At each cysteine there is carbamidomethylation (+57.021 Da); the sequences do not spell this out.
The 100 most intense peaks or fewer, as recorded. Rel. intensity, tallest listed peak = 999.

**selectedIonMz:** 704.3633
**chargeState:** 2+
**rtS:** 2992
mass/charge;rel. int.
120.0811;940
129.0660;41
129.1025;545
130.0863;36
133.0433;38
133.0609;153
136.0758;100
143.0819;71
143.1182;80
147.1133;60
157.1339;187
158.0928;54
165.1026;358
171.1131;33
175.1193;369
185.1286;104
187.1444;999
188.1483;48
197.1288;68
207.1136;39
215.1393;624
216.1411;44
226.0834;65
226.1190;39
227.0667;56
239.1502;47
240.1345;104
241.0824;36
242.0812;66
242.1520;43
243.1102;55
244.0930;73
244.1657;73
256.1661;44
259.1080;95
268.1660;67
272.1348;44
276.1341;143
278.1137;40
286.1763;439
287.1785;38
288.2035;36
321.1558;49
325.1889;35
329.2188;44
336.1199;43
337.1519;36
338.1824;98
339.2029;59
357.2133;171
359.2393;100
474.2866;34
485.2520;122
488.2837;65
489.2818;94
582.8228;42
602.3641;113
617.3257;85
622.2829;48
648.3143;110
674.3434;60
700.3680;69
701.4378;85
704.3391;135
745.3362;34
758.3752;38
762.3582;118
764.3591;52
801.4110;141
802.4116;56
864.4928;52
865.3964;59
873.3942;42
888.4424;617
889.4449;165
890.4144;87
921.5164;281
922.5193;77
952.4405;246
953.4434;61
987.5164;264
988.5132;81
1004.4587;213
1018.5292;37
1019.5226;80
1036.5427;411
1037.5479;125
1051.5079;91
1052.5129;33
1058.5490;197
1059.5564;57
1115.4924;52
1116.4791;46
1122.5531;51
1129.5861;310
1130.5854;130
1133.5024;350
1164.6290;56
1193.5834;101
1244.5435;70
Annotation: 175.1193 y1+ +R; 288.2035 y2+ +L; 359.2393 y3+ +A; 488.2837 y4+ +E; 617.3257 y5+ +E; 764.3591 y6+ +M[Oxidation]; 952.4405 y8+ +ST; 1051.5079 y9+ +V; 1122.5531 y10+ +A; 1193.5834 y11+ +A; 215.1393 b2+ +TL; 286.1763 b3+ +A; 357.2133 b4+ +A; 158.0928 y1-NH3+; 801.4110 y7-CH4SO+; 888.4424 y8-CH4SO+; 987.5164 y9-CH4SO+; 1058.5490 y10-CH4SO+; 1129.5861 y11-CH4SO+; 197.1288 b2-H2O+; 268.1660 b3-H2O+; 339.2029 b4-H2O+; 187.1444 a2+; 329.2188 a4+; 242.1520 internal AAV; 256.1661 internal LAA; 336.1199 internal STM[Oxidation]; 188.1483 a2+ iso1; 216.1411 b2+ iso1; 287.1785 b3+ iso1; 802.4116 y7-CH4SO+ iso1; 889.4449 y8-CH4SO+ iso1; 953.4434 y8+ iso1; 988.5132 y9-CH4SO+ iso1; 1052.5129 y9+ iso1; 1059.5564 y10-CH4SO+ iso1; 1130.5854 y11-CH4SO+ iso1
Best hit: TLAAVSTM[Oxidation]EEALR, probability 99%
Modified residues: oxidation on M8
Theoretical neutral mass: 1406.7075 Da
Error: +3.2 ppm
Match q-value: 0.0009
Protein match: Large ribosomal subunit protein uL18 (rplR, Q73PL6)
Protein positions: 53-65
Protein's organism: Treponema denticola
Residues whose order the peaks leave open: T1-L2, S6-T7
Likely interfering peptide: FQENQNYFYR (2+, m/z 704.82): 276.1341 b2+; 338.1824 y2+; 485.2520 y3+; 648.3143 y4+; 762.3582 y5+; 890.4144 y6+; 1004.4587 y7+; 1133.5024 y8+

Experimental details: Source organism: Treponema denticola ATCC 35405. Sample details: strain: ATCC 35405. The protein sample was treated with trypsin for digestion. Instrument used: Q Exactive. Fragmentation used: HCD.